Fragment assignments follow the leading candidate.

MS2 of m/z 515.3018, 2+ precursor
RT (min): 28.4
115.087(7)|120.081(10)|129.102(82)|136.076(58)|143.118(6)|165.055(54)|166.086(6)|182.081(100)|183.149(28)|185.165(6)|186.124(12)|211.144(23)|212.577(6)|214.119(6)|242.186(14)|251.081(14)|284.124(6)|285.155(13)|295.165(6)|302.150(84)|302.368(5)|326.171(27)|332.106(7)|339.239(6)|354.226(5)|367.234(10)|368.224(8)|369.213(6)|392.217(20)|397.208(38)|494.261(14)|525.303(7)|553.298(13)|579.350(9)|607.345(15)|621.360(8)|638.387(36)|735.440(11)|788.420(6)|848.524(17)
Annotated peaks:
- y1+ +Y, 182.081
- y2+ +I, 295.165
- y3+ +P, 392.217
- y7+, 788.420
- b2+ +LK, 242.186
- b3+ +P, 339.239
- b6+ +IDA, 638.387
- b7+ +P, 735.440
- b7++, 368.224
- b8+ +I, 848.524
- b6-NH3+, 621.360
- int. DAP, 284.124
- int. PID, 326.171
- int. PIDA, 397.208
- int. PIDAP, 494.261
- int. PIDAPI, 607.345
- Y immonium, 136.076
Leading candidate: LKPIDAPIY - firm
Theoretical neutral mass: 1028.5906 Da | Matched intensity: 48% | Residues the ladder does not order: L1-K2, I4-A6

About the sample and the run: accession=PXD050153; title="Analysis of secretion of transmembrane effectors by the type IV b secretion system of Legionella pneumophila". This sample is of Legionella pneumophila origin. Digestion of the proteins employed trypsin. The spectra come from Q Exactive, and fragmentation was by HCD.